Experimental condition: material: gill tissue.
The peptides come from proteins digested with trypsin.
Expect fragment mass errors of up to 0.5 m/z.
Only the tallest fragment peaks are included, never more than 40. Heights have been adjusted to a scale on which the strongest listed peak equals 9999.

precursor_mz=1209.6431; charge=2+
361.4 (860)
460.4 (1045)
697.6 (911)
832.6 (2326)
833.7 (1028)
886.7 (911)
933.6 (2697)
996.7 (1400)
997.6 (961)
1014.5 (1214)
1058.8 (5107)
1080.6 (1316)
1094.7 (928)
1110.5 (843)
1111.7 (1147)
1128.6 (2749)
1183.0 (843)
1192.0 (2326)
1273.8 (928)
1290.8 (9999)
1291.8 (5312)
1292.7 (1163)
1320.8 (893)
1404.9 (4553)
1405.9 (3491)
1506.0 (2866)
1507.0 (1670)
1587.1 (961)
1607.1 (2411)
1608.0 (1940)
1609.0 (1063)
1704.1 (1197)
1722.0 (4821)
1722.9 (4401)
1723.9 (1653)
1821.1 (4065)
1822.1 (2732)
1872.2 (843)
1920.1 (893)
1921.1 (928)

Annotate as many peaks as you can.
mz,ion
361.4,y3
460.4,y4
832.6,y8
933.6,y9
1080.6,y10
1290.8,y12
1404.9,y13
1506.0,y14
1607.1,y15
1722.0,y16
1821.1,y17
1920.1,y18
1058.8,y20++
697.6,b7
1014.5,b10
1128.6,b11
1587.1,b15
1273.8,y12-NH3
1704.1,y16-H2O
996.7,b10-H2O
1110.5,b11-H2O
1111.7,b11-NH3
1320.8,b13-H2O
833.7,y8 iso1
1291.8,y12 iso1
1405.9,y13 iso1
1507.0,y14 iso1
1608.0,y15 iso1
1722.9,y16 iso1
1822.1,y17 iso1
1921.1,y18 iso1

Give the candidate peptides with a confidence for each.
#1 NTSPVVVDTTNPLFTSATIVDVK, firm

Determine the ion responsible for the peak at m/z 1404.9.
That peak, m/z 1404.9, is y13: the last 13 residues (NPLFTSATIVDVK), charge 1+.

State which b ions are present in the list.
b7, b10, b11 and b15.

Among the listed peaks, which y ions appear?
y3, y4, y8, y9, y10, y12, y13, y14, y15, y16, y17, y18 and y20.

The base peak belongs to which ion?
The annotation at m/z 1290.8 is y12, which stands for the last 12 residues (PLFTSATIVDVK), charge 1+.